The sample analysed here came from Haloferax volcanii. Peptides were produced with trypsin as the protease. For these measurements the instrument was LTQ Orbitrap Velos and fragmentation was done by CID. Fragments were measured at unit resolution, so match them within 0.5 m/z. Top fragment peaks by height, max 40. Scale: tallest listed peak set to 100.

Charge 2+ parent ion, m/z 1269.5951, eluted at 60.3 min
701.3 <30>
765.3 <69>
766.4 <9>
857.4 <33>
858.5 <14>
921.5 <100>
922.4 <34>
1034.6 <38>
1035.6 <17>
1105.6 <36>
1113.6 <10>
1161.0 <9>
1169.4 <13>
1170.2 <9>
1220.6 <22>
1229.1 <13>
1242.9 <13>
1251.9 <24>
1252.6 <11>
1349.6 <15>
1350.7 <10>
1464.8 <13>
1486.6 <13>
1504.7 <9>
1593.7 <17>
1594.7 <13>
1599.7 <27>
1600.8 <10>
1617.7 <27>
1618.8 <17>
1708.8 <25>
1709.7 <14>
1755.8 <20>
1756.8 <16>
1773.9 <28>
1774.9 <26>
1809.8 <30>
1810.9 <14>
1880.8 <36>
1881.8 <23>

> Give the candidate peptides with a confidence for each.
{"SILTSGVATDEDEDALGVNM[Oxidation]SELR": "99%"}

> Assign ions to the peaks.
765.3 y6 | 766.4 y6 M+1 | 921.5 y8 | 922.4 y8 M+1 | 1034.6 y9 | 1035.6 y9 M+1 | 1105.6 y10 | 1220.6 y11 | 1349.6 y12 | 1350.7 y12 M+1 | 1464.8 y13 | 1486.6 b15-H2O | 1504.7 b15 | 1593.7 y14 | 1594.7 y14 M+1 | 1599.7 b16-H2O | 1600.8 b16-H2O M+1 | 1617.7 b16 | 1618.8 b16 M+1 | 1708.8 y15 | 1709.7 y15 M+1 | 1755.8 b18-H2O | 1756.8 b18-H2O M+1 | 1773.9 b18 | 1774.9 b18 M+1 | 1809.8 y16 | 1810.9 y16 M+1 | 1880.8 y17 | 1881.8 y17 M+1

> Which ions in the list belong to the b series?
b15, b16 and b18.

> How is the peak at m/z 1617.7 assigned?
The peak at m/z 1617.7 is b16: the first 16 residues (SILTSGVATDEDEDAL), charge 1+.

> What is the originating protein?
DUF502 domain-containing protein (FQA18_15840, A0A558G7L2), residues 222 to 245.